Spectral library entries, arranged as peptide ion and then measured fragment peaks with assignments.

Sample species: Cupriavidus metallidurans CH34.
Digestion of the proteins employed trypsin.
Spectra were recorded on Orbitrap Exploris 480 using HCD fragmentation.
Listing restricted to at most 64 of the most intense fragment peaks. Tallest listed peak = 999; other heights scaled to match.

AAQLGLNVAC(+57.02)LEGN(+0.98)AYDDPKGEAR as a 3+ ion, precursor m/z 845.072
175.118, 51 = y1
186.124, 75 = KG internal
197.128, 37
200.103, 80 = AQ internal
214.118, 85 = NV internal
214.155, 60 = QL-CO internal
226.154, 32 = PK internal
228.134, 52 = LN internal
232.075, 119 = AC(+57.02) internal
242.149, 66 = QL internal
243.143, 40 = a3
246.126, 77 = C(+57.02)L-CO internal
246.156, 159 = y2
254.149, 51
271.140, 403 = b3
274.122, 51 = C(+57.02)L internal
285.156, 169 = GLN internal
299.171, 31 = QLG internal
313.187, 49 = AQL internal
329.187, 121 = y6^2+
331.143, 43 = VAC(+57.02) internal
339.202, 49
345.159, 46 = AC(+57.02)L internal
353.173, 37
356.233, 49
367.239, 34
384.223, 100 = b4
395.229, 35
403.165, 56 = C(+57.02)LE internal
432.220, 134 = y4
441.245, 65 = b5
452.286, 29
455.256, 32
466.266, 30
525.747, 45 = y9^2+
554.330, 29 = b6
560.314, 34 = y5
561.260, 72 = y10^2+
608.343, 44
618.782, 30 = y11^2+
637.210, 29
640.342, 48 = y6-NH3
647.287, 60 = y12^2+
657.367, 999 = y6
711.813, 48 = y13^2+
767.437, 31 = b8
768.333, 29
772.396, 178 = y7
848.370, 45 = y15^2+
883.891, 55 = y16^2+
884.386, 70 = y16^2+ isotope
887.419, 96 = y8
990.450, 32 = y18^2+
1050.485, 164 = y9
1121.520, 266 = y10
1236.552, 116 = y11
1293.571, 282 = y12
1404.614, 52 = y13-H2O
1422.613, 192 = y13
1535.692, 103 = y14
1695.739, 81 = y15
1696.721, 65
1697.683, 31
1766.771, 78 = y16
Chance of being right: 99%

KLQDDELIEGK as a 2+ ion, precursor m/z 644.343
136.076, 108
140.752, 91
141.102, 99
147.113, 461 = y1
161.974, 77
169.098, 110
175.119, 547
186.123, 174 = y2-H2O
187.727, 78
197.165, 177
200.104, 135
204.134, 999 = y2
218.149, 94
242.148, 113 = LQ internal
242.186, 219 = b2
244.092, 83 = QD internal
244.130, 76
244.163, 90
286.139, 88
300.156, 157 = IEG internal
315.166, 420 = y3-H2O
333.178, 390 = y3
352.386, 82
359.243, 118
446.262, 222 = y4
470.160, 94
471.138, 133
473.190, 212 = DDEL internal
488.157, 100
502.252, 102
559.349, 114 = y5
574.273, 109
586.271, 109
600.297, 194 = b5
601.244, 178
627.316, 104
635.824, 98 = precursor-NH3^2+
714.328, 123
729.343, 216 = b6
803.406, 138 = y7
814.425, 168 = a7
826.384, 104
842.424, 423 = b7
843.410, 154
918.449, 192 = y8
927.477, 98
937.494, 101 = b8-H2O
955.506, 201 = b8
1029.479, 317 = y9-NH3
1046.502, 201 = y9
1084.540, 113 = b9
1159.583, 216 = y10
Chance of being right: 99%

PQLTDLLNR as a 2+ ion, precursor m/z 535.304
112.261, 80
115.086, 484
120.081, 181
129.102, 196
136.076, 104
143.756, 90
147.113, 111
164.872, 88
175.119, 238 = y1
178.477, 83
183.149, 124
198.124, 349 = a2
201.124, 85
226.119, 868 = b2
227.176, 81 = LL internal
257.180, 84
289.161, 86 = y2
339.202, 136 = b3
402.244, 90 = y3
434.137, 87
465.730, 97
515.325, 401 = y4
630.357, 236 = y5
731.401, 438 = y6
741.412, 126
827.444, 87
844.483, 999 = y7
858.489, 89
954.553, 108
955.520, 290 = y8-NH3
972.543, 470 = y8
Chance of being right: 99%